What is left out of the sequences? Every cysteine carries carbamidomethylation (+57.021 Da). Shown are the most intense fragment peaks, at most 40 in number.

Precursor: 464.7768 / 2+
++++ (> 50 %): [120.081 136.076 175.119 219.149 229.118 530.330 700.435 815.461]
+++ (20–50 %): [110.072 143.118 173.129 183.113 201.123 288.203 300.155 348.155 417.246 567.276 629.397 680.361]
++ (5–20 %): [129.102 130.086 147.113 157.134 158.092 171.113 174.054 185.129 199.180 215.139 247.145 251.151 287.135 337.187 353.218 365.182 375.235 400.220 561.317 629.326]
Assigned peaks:
700.44 y6
229.12 b2
175.12 y1
530.33 y4
815.46 y7
201.12 a2
300.16 b3
417.25 y3
629.40 y5
143.12 internal AV-CO
287.14 y2-NH3
171.11 internal AV
400.22 y3-NH3
158.09 y1-NH3
Suggested sequence: LDAVLLER
Certainty: confident
Not ruled out: none found
Modified residues: none
Precursor mass error: +0.1 ppm
Cleavages seen: 6 of 7
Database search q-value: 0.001
Stretches of unproven order: L6-E7

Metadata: Organisms in this study: Spodoptera frugiperda and Trichoplusia ni. The proteins underwent trypsin digestion. Processing: isotope clusters collapsed and converted to charge 1; other peaks left as measured.